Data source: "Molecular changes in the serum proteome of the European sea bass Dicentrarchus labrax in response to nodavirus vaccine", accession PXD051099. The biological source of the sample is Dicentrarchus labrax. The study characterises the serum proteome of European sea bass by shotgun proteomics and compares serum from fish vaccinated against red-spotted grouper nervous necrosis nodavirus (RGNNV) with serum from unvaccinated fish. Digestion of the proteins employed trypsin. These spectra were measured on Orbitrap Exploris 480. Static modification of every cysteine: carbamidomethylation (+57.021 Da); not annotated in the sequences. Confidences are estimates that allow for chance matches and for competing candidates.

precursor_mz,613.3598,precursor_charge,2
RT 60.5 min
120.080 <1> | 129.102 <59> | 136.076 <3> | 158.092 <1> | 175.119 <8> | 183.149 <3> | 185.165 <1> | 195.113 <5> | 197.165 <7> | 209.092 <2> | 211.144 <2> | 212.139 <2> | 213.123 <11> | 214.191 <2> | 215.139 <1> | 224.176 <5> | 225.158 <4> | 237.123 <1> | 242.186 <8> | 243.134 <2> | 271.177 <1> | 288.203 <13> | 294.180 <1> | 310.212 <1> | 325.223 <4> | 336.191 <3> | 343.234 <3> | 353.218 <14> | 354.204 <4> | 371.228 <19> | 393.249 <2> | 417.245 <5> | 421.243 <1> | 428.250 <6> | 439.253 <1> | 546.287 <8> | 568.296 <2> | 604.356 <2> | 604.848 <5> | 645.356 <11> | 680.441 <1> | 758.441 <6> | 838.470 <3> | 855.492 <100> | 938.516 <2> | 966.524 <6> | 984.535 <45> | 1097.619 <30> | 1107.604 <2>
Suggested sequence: KLEPIVEELR
P(correct): 99%
Lower-ranked matches: nothing close
Mass error: -2.2 ppm; Intensity explained: 75%; Protein's organism: Dicentrarchus labrax; Precursor neutral mass: 1224.705 Da; Stretches of unproven order: none
Fragment ions: 855.492 = y7+, 984.535 = y8+, 1097.619 = y9+, 371.228 = b3+, 353.218 = b3-H2O+, 288.203 = y2+, 645.356 = y5+, 175.119 = y1+, 546.287 = y4+, 242.186 = b2+, 758.441 = y6+, 966.524 = y8-H2O+, 428.250 = y7++, 224.176 = b2-H2O+, 417.245 = y3+, 604.848 = prec-NH3++, 354.204 = b3-NH3+, 225.158 = b2-NH3+, 343.234 = a3+, 838.470 = y7-NH3+, 183.149 = int PI-CO, 938.516 = b8+, 568.296 = int PIVEE, 214.191 = a2+, 243.134 = int LE, 211.144 = int PI, 604.356 = prec-H2O++, 215.139 = int LE-CO, 439.253 = int EPIV, 158.092 = y1-NH3+, 310.212 = int PIV, 271.177 = y2-NH3+